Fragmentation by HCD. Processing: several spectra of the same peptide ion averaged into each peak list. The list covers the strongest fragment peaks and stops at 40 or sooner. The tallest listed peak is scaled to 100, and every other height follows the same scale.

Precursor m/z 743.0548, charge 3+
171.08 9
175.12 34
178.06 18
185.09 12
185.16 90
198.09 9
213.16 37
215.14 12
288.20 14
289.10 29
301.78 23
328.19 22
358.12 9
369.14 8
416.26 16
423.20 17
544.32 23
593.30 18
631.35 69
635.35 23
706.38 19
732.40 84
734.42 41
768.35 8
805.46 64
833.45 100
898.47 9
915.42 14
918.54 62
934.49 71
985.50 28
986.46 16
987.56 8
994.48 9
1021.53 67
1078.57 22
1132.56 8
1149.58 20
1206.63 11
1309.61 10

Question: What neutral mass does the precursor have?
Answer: Applying (m/z − 1.00728) × 3 yields 2226.143 Da.

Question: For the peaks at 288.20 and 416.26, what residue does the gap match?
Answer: With a residue mass of 128.06, glutamine (Q) matches the gap of 128.06.

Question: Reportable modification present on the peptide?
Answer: Yes. On the peptide: carbamidomethylation on C10.

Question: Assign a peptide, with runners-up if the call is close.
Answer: LVDVAHVAIC(+57.02)QSTTTSQQIR [confident, 99%]

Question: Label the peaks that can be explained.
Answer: y1 at 175.12, a2 at 185.16, b2 at 213.16, y2 at 288.20, int. C(+57.02)Q at 289.10, b3 at 328.19, y3 at 416.26, int. DVAH at 423.20, y4 at 544.32, y5 at 631.35, b6 at 635.35, y6 at 732.40, b7 at 734.42, b8 at 805.46, y7 at 833.45, b9 at 918.54, y8 at 934.49, y9 at 1021.53, b10 at 1078.57, y10-NH3 at 1132.56, y10 at 1149.58, b11 at 1206.63, y11 at 1309.61

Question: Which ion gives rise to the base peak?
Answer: m/z 833.45 corresponds to y7, i.e. the last 7 residues (TTSQQIR), charge 1+.

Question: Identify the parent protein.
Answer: Acetolactate synthase isozyme 2 small subunit (ilvM, P0ADG1), residues 67 to 86.